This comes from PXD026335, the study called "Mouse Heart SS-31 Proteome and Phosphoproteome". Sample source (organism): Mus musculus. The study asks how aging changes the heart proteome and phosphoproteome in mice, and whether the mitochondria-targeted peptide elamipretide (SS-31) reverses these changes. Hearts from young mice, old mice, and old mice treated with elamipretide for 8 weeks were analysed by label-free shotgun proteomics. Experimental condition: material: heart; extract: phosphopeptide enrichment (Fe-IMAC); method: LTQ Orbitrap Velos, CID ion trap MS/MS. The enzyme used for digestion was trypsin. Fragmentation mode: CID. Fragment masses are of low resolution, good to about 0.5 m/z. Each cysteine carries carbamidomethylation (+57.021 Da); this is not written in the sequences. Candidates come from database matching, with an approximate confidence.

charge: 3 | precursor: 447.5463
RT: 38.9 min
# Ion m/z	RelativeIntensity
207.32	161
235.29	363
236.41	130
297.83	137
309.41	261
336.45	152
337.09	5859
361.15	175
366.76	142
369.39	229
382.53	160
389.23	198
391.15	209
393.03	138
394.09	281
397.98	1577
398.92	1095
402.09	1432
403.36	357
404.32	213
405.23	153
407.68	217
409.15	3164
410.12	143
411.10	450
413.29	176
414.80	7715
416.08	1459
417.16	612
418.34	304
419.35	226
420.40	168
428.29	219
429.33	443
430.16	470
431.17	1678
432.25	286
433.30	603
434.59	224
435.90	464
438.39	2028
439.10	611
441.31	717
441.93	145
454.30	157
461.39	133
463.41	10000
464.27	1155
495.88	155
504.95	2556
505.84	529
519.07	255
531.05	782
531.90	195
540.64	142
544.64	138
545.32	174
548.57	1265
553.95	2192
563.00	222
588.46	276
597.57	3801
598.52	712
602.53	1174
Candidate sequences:
1) FST[+79.9663]PPGEKLER (prob. 0.98)
Elemental formula: C56H90N15O21P; Theoretical neutral mass: 1339.6173 Da; Intensity explained: 34%; Bonds covered: 3 of 10; Measured neutral mass: 1339.617 Da; Residues the ladder does not order: P4-R11
Fragment annotation:
* 416.08 = b3
* 463.41 = y8^2
* 504.95 = y9-98^2
* 548.57 = y10-98^2
* 553.95 = y9^2
* 597.57 = y10^2